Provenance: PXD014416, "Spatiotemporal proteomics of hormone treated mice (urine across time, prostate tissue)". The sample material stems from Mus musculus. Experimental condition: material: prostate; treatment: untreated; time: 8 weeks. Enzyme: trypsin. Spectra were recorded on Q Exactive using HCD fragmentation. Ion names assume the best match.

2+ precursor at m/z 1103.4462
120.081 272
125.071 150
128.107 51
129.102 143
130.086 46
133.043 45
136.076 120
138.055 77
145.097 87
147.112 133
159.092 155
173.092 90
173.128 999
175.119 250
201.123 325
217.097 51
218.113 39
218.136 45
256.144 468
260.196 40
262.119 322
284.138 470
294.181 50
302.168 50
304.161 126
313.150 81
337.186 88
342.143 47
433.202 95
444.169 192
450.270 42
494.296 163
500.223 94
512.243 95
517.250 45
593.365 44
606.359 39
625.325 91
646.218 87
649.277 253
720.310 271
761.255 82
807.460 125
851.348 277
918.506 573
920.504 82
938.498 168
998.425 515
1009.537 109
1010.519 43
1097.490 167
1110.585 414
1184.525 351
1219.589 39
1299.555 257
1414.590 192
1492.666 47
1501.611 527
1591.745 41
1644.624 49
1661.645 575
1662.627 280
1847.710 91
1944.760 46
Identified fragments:
- y1, 175.119
- y2, 304.161
- y3, 433.202
- y5, 649.277
- y6, 720.310
- y7, 851.348
- y8, 998.425
- y9, 1097.490
- y10, 1184.525
- y11, 1299.555
- y12, 1414.590
- y13, 1501.611
- y14, 1661.645
- y15, 1847.710
- y16, 1944.760
- b2, 262.119
- b14, 1644.624
- b3-NH3, 342.143
- PW-CO internal, 256.144
- PW internal, 284.138
- PWC(+57.02) internal, 444.169
- PWC(+57.02)SDD internal, 761.255
- F immonium, 120.081
- C(cam) immonium, 133.043
- W immonium, 159.092
Best candidate: FNPWC(+57.02)SDDSVFMASEEER
P(correct): 0.99
Could also be: none found
Mods: carbamidomethylation on C5
Calculated monoisotopic mass: 2204.8779 Da
Precursor error: -0.0 ppm
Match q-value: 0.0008
From protein: Protein-glutamine gamma-glutamyltransferase 4 (Tgm4, Q8BZH1)
Location: 128-145
Measured neutral mass: 2204.878 Da
Peptide ends: one end was not made by the enzyme